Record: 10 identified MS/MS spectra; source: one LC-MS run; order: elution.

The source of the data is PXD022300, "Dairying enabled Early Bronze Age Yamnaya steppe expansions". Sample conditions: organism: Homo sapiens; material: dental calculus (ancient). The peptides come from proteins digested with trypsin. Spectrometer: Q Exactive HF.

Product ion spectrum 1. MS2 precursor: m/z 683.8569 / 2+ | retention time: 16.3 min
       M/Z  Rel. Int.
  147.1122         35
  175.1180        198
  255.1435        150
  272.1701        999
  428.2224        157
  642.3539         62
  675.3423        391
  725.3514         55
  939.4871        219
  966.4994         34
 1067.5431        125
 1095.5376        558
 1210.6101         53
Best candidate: RAAEPAEAAVEPR
Confidence: 99%
Runners-up: none close
Modifications: none | Chemical formula: C57H95N19O20 | Residues the ladder does not order: A2-E4, P5-E7, A8-V10
Annotated peaks: 175.12 (y1), 272.17 (y2), 642.35 (y6), 939.49 (y9), 1210.61 (y12), 428.22 (b4), 725.35 (b7), 966.50 (b10), 1095.54 (b11), 255.14 (y2-NH3), 1067.54 (a11), 675.34 (precursor-NH3²⁺)

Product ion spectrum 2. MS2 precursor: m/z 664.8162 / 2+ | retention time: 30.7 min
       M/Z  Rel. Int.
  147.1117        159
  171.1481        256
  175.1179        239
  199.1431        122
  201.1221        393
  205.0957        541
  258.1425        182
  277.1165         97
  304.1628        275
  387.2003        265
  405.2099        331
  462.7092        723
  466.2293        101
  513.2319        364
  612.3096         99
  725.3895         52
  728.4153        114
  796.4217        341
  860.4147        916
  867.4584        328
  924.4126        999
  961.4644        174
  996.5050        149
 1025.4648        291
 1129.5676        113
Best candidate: FGVTPDM(ox)VTM(ox)AK
Confidence: 90%
Runners-up: none close
Modifications: oxidation on M7 and oxidation on M10 | Chemical formula: C57H93N13O19S2 | Residues the ladder does not order: F1-G2, P5-V8, T9-A11
Annotated peaks: 147.11 (y1), 466.23 (y4), 924.41 (y8), 462.71 (y8²⁺), 1025.46 (y9), 513.23 (y9²⁺), 205.10 (b2), 304.16 (b3), 405.21 (b4), 201.12 (y2-NH3), 860.41 (y8-CH4SO), 961.46 (y9-CH4SO), 387.20 (b4-H2O), 258.14 (int(GVT))

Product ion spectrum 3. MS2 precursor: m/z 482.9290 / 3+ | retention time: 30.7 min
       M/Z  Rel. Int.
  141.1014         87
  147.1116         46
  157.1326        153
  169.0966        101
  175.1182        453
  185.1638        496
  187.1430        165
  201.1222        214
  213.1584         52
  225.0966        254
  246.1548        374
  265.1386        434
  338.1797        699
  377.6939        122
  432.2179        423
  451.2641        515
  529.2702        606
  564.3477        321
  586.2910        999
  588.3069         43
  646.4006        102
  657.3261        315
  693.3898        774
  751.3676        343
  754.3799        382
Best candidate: SHLLIEPAGPGEAR
Confidence: 99%
Runners-up: none close
Modifications: none | Chemical formula: C63H103N19O20 | Residues the ladder does not order: S1-H2, G11-E12
Annotated peaks: 175.12 (y1), 246.15 (y2), 432.22 (y4), 529.27 (y5), 265.14 (y5²⁺), 586.29 (y6), 657.33 (y7), 754.38 (y8), 377.69 (y8²⁺), 225.10 (b2), 338.18 (b3), 451.26 (b4), 564.35 (b5), 693.39 (b6), 141.10 (int(PA-CO)), 169.10 (int(PA))

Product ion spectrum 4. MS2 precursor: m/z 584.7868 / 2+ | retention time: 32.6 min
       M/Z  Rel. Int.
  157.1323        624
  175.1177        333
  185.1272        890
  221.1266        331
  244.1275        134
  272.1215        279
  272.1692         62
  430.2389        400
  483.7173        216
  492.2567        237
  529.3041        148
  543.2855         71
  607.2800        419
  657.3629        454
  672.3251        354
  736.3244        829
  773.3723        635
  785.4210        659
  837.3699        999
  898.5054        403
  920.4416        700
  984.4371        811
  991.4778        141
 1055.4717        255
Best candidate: IAFTEDVM(ox)AR
Confidence: 99%
Runners-up: none close
Modifications: oxidation on M8 | Chemical formula: C50H81N13O17S | Residues the ladder does not order: V7-A9
Annotated peaks: 175.12 (y1), 492.26 (y4), 607.28 (y5), 736.32 (y6), 837.37 (y7), 984.44 (y8), 1055.47 (y9), 185.13 (b2), 543.29 (y5-CH4SO), 672.33 (y6-CH4SO), 773.37 (y7-CH4SO), 920.44 (y8-CH4SO), 483.72 (y8-H2O²⁺), 991.48 (y9-CH4SO), 157.13 (a2)

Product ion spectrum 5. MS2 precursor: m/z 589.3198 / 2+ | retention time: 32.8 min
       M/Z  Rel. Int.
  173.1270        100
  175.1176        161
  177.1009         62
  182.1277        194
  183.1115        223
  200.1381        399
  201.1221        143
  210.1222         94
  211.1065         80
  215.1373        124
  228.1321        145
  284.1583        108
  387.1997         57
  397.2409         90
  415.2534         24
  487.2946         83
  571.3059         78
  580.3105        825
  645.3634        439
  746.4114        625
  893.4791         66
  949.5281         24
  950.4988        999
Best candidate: QVGFTGTAAGLR
Confidence: 99%
Runners-up: none close
Modifications: none | Chemical formula: C51H84N16O16 | Residues the ladder does not order: Q1-V2, G6-T7, A8-L11
Annotated peaks: 175.12 (y1), 487.29 (y5), 645.36 (y7), 746.41 (y8), 893.48 (y9), 950.50 (y10), 228.13 (b2), 210.12 (b2-H2O), 211.11 (b2-NH3), 200.14 (a2), 580.31 (precursor-H2O²⁺)

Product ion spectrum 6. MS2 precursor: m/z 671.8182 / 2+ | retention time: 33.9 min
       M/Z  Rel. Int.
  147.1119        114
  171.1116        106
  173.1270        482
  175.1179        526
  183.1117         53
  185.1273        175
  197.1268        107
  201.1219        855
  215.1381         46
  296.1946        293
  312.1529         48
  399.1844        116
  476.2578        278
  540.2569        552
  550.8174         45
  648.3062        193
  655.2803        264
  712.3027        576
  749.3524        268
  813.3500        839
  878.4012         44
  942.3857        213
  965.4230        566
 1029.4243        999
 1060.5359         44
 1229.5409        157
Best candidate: ISISETGDAM(ox)FR
Confidence: 99%
Runners-up: none close
Modifications: oxidation on M10 | Chemical formula: C56H91N15O21S | Residues the ladder does not order: A9-F11
Annotated peaks: 175.12 (y1), 540.26 (y4), 655.28 (y5), 712.30 (y6), 813.35 (y7), 942.39 (y8), 1029.42 (y9), 1229.54 (y11), 201.12 (b2), 476.26 (y4-CH4SO), 648.31 (y6-CH4SO), 749.35 (y7-CH4SO), 965.42 (y9-CH4SO), 183.11 (b2-H2O), 296.19 (b3-H2O), 173.13 (a2)

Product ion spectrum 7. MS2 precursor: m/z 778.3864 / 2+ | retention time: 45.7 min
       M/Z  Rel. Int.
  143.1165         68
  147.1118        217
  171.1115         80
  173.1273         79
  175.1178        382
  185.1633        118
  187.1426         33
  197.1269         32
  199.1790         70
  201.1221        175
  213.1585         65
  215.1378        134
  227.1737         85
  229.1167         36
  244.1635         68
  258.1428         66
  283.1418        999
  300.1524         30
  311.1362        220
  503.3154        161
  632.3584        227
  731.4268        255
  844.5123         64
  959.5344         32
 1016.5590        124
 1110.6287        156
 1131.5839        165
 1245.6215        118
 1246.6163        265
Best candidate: YFNDGDIVEGTVVK
Confidence: 99%
Runners-up: none close
Modifications: none | Chemical formula: C70H106N16O24 | Residues the ladder does not order: Y1-F2, G10-V13
Annotated peaks: 147.11 (y1), 503.32 (y5), 632.36 (y6), 731.43 (y7), 844.51 (y8), 959.53 (y9), 1016.56 (y10), 1131.58 (y11), 1245.62 (y12), 311.14 (b2), 283.14 (a2), 173.13 (int(TV-CO)), 185.16 (int(IV-CO)), 201.12 (int(TV)), 213.16 (int(IV)), 229.12 (int(DI)), 258.14 (int(GTV))

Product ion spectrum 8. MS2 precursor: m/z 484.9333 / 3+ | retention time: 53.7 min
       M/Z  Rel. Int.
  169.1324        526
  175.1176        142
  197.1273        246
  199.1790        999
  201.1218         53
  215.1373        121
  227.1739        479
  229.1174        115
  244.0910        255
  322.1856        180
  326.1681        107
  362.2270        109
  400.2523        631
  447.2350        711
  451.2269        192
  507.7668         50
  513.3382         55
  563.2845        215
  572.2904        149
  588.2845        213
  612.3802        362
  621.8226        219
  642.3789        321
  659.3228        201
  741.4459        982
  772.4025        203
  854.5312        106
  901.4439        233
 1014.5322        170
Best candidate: IPVEIELAHEFR
Confidence: 99%
Runners-up: none close
Modifications: none | Chemical formula: C67H105N17O19 | Residues the ladder does not order: none
Annotated peaks: 175.12 (y1), 322.19 (y2), 451.23 (y3), 588.28 (y4), 659.32 (y5), 772.40 (y6), 901.44 (y7), 1014.53 (y8), 507.77 (y8²⁺), 572.29 (y9²⁺), 621.82 (y10²⁺), 447.24 (y11³⁺), 563.28 (y9-H2O²⁺), 326.17 (int(PVE))

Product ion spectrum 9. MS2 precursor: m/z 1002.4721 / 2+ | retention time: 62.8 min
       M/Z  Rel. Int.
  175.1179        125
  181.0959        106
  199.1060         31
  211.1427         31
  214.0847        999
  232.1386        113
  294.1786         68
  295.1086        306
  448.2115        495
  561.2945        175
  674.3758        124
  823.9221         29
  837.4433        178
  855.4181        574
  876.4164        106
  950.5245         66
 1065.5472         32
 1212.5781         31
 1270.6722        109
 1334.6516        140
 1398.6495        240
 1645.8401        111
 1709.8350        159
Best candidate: YMPTLGEM(ox)DIYLISEGR
Confidence: 99%
Runners-up: none close
Modifications: oxidation on M8 | Chemical formula: C88H138N20O29S2 | Residues the ladder does not order: Y1-M2, P3-L5, G6-E7, S14-E15
Annotated peaks: 175.12 (y1), 232.14 (y2), 448.21 (y4), 561.29 (y5), 674.38 (y6), 837.44 (y7), 950.52 (y8), 1065.55 (y9), 1212.58 (y10), 1398.65 (y12), 1709.84 (y15), 855.42 (y15²⁺), 295.11 (b2), 1334.65 (y12-CH4SO), 1645.84 (y15-CH4SO), 181.10 (int(PT-H2O)), 199.11 (int(PT))

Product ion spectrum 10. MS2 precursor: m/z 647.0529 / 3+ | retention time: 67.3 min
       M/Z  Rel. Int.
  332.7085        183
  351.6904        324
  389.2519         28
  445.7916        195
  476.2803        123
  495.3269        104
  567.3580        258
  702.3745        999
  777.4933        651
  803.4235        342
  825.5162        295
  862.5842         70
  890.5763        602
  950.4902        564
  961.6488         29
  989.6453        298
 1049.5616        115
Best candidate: LRPSIPLLVFTPEVTTR
Confidence: 99%
Runners-up: none close
Modifications: none | Chemical formula: C90H151N23O24 | Residues the ladder does not order: L1-I5, P12-E13, V14-R17
Annotated peaks: 476.28 (y4), 702.37 (y6), 351.69 (y6²⁺), 803.42 (y7), 950.49 (y8), 1049.56 (y9), 567.36 (b5), 332.71 (b6²⁺), 777.49 (b7), 389.25 (b7²⁺), 890.58 (b8), 445.79 (b8²⁺), 989.65 (b9), 495.33 (b9²⁺), 862.58 (a8), 961.65 (a9)